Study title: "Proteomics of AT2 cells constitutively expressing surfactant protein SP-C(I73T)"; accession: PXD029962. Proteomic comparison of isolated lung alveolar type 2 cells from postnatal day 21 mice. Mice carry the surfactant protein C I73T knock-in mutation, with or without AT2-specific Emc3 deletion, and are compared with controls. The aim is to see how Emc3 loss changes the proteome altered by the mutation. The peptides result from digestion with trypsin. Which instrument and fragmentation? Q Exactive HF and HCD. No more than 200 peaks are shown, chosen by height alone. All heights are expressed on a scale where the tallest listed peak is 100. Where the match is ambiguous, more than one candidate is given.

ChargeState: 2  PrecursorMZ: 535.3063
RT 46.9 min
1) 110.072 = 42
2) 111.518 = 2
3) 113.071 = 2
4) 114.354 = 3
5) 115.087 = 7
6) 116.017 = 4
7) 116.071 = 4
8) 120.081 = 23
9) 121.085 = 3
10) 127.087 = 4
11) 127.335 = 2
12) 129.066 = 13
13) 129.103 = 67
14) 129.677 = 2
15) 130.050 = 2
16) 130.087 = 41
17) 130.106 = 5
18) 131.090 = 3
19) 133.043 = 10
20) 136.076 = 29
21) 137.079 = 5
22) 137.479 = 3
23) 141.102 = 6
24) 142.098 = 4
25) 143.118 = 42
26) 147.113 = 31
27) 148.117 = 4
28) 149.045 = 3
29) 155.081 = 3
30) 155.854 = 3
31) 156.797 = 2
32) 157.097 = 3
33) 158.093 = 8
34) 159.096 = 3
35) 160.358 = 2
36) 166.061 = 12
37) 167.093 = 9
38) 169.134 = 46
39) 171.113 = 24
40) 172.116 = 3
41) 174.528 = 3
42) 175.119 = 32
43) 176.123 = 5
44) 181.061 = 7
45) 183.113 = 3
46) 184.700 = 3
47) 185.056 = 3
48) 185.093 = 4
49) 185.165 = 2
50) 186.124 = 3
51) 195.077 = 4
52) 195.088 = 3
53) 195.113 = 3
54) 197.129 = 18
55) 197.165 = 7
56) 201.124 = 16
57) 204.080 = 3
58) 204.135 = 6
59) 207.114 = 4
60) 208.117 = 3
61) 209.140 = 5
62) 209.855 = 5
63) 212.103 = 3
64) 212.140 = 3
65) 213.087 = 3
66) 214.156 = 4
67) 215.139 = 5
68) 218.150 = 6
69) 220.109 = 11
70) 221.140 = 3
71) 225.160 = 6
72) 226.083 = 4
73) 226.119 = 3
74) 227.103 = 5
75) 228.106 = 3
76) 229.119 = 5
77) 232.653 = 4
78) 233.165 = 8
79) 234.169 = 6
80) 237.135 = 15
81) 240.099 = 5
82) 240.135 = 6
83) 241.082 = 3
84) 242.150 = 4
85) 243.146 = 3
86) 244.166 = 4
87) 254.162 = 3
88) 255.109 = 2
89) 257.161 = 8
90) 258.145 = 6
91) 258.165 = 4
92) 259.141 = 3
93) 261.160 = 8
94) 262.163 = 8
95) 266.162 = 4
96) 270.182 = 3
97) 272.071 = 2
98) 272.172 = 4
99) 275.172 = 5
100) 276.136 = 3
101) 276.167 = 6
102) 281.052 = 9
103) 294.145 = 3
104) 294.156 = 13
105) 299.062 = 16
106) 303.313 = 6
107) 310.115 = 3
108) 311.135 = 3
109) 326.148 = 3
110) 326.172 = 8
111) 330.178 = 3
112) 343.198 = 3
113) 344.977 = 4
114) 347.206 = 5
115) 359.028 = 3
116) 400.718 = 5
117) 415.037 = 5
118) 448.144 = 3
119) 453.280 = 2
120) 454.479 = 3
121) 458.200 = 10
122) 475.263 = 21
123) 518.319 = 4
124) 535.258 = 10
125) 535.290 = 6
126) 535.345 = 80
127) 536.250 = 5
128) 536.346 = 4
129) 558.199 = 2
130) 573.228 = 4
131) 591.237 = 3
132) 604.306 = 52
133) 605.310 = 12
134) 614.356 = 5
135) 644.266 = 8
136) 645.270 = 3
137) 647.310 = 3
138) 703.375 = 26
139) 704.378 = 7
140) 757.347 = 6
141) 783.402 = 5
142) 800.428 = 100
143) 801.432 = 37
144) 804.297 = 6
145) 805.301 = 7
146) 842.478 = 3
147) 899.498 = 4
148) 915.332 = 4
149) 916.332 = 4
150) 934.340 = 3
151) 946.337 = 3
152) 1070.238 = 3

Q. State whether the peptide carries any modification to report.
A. No modification to report.

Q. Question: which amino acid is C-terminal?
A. R = arginine.

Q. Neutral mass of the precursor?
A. Taking the proton mass 1.00728 off the m/z and then multiplying by 2 gives 1068.598 Da.

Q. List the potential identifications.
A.
1. GLVPVEQATR [0.99]

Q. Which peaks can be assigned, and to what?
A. a(2) = 143.12 | y(1)-NH3 = 158.09 | b(2) = 171.11 | b(2) 13C = 172.12 | y(1) = 175.12 | y(1) 13C = 176.12 | y(2)-NH3 = 259.14 | b(3) = 270.18 | y(2) = 276.17 | y(5)-NH3^2 = 294.15 | internal PVE = 326.17 | y(3)-NH3 = 330.18 | y(3) = 347.21 | y(7)^2 = 400.72 | y(4) = 475.26 | y(5) = 604.31 | y(5) 13C = 605.31 | y(6) = 703.38 | y(6) 13C = 704.38 | y(7)-NH3 = 783.40 | y(7) = 800.43 | y(7) 13C = 801.43 | y(8) = 899.50